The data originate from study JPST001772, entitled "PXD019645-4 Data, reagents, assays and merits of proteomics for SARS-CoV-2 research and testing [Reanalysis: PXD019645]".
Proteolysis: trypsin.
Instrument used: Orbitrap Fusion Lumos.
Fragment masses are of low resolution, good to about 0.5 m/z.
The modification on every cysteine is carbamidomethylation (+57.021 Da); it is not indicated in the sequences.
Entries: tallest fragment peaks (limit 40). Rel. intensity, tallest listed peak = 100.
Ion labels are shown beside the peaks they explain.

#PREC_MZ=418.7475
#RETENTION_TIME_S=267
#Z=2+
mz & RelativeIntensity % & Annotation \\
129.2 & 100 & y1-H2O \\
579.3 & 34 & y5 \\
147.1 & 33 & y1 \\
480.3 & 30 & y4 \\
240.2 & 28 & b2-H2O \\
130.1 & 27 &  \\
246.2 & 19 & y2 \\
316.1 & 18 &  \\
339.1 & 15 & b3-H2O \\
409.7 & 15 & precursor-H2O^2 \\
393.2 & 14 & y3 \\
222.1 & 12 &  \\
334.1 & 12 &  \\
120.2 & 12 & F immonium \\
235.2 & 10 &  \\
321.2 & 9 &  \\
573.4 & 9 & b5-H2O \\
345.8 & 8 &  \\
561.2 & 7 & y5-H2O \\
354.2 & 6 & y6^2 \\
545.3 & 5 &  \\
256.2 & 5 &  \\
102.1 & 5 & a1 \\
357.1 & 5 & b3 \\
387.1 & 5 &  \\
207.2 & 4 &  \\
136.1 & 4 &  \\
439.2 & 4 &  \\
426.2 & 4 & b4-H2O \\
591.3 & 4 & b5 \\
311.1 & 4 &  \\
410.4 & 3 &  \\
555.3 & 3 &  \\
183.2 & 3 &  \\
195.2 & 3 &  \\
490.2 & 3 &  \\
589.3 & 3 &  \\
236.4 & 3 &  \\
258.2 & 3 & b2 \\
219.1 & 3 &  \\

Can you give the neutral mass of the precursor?
(m/z − 1.00728) × 2 = 835.480 Da.

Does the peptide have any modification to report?
None to report.

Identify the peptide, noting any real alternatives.
EKVSFVK
Est. probability: 0.99

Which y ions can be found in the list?
y1, y2, y3, y4, y5 and y6.

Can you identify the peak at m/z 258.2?
The ion observed at m/z 258.2 is b2. It represents the first 2 residues (EK), charge 1+.

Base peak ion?
The peak at m/z 129.2 comes from y1-H2O, that is, the last residue (K), charge 1+ after loss of water.